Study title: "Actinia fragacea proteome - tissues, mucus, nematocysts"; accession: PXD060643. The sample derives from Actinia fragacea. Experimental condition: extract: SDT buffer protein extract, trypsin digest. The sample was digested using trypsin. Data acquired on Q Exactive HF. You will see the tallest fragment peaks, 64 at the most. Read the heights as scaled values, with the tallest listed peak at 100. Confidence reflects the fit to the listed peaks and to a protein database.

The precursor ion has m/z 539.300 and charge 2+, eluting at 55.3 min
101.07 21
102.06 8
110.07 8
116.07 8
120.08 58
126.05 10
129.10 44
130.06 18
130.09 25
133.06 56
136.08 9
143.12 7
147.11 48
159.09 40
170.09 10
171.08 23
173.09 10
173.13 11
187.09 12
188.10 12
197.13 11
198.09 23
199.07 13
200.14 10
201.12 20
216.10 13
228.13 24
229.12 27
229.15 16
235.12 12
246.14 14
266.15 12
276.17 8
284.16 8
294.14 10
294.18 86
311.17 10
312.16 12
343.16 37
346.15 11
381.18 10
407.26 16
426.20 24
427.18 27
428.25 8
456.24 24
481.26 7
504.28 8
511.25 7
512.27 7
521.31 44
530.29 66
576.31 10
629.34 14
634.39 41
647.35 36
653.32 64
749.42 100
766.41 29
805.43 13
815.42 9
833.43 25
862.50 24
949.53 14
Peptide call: QSIDINIFK
Est. probability: 0.99
Mods: none
Elemental formula: C49H80N12O15
Calculated monoisotopic mass: 1076.5866 Da
Explained intensity: 68%
Backbone bonds with an ion: 8 of 8
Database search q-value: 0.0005
Neutral mass: 1076.585 Da
Cleavage: one end was not made by the enzyme
Peak identities:
101.07	a1
120.08	F immonium
129.10	y1-H2O
130.09	y1-NH3
147.11	y1
173.13	internal SI-CO
188.10	a2
198.09	b2-H2O
199.07	b2-NH3
200.14	internal IN-CO
201.12	internal SI
216.10	b2
228.13	internal IN
229.12	internal ID
276.17	y2-H2O
294.18	y2
311.17	b3-H2O
312.16	b3-NH3
343.16	internal DIN
407.26	y3
426.20	b4-H2O
427.18	b4-NH3
456.24	internal IDIN
504.28	y4-NH3
521.31	y4
530.29	precursor-H2O++
634.39	y5
653.32	b6-H2O
749.42	y6
766.41	b7-H2O
862.50	y7
949.53	y8